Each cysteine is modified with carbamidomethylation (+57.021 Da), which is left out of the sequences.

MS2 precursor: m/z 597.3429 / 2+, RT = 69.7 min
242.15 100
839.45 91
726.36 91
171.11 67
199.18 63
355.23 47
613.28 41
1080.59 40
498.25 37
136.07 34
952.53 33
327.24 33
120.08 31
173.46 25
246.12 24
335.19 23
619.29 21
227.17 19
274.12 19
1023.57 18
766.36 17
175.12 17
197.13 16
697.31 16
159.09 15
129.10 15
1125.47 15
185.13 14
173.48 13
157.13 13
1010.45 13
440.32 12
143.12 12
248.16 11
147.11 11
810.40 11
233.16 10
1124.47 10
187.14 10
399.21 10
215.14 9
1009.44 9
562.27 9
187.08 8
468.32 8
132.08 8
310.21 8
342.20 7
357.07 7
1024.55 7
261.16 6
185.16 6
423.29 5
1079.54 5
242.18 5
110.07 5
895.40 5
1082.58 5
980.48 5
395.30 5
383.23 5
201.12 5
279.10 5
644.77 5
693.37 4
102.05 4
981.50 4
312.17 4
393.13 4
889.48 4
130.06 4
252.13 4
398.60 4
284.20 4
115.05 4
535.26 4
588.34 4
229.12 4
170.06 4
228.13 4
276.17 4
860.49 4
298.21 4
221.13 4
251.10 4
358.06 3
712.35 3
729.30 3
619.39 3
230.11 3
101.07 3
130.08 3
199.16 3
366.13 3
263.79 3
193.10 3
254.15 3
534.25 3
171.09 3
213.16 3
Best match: LGALLIDYSTK (prob. 99%)
Modifications: none; Elemental formula: C55H92N12O17; Calculated monoisotopic mass: 1192.6703 Da; Precursor mass error: +0.8 ppm; Share of listed intensity explained: 56%; Order not fixed by the main ion series: none
Peak annotations: [(242.15, "b3"), (839.45, "y7"), (726.36, "y6"), (171.11, "b2"), (355.23, "b4"), (613.28, "y5"), (1080.59, "y10"), (498.25, "y4"), (136.07, "Y immonium"), (952.53, "y8"), (327.24, "a4"), (335.19, "y3"), (1023.57, "y9"), (129.10, "y1-H2O"), (185.13, "internal AL"), (157.13, "internal AL-CO"), (440.32, "a5"), (143.12, "a2"), (248.16, "y2"), (147.11, "y1"), (468.32, "b5"), (342.20, "internal LID"), (201.12, "internal ID-CO"), (279.10, "internal DY"), (588.34, "precursor-H2O(2+)"), (229.12, "internal ID"), (298.21, "internal ALL"), (251.10, "internal YS"), (130.08, "y1-NH3")]
Probably co-isolated: LISWYDNEFGYSHR, charge 3, m/z 596.28; its peaks: y1 175.12, b2 227.17, y2 312.17, y3 399.21, y4 562.27, y5 619.29, y6 766.36, y7 895.40, y8 1009.44, y9 1124.47

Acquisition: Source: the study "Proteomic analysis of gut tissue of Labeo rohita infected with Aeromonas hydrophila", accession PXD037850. Species of origin: Labeo rohita. Sample details: material: intestine tissue; treatment: vehicle (PBS injection); time: 48 hours post infection. The proteins had been digested by trypsin. Recorded with HCD fragmentation (instrument: Orbitrap Fusion).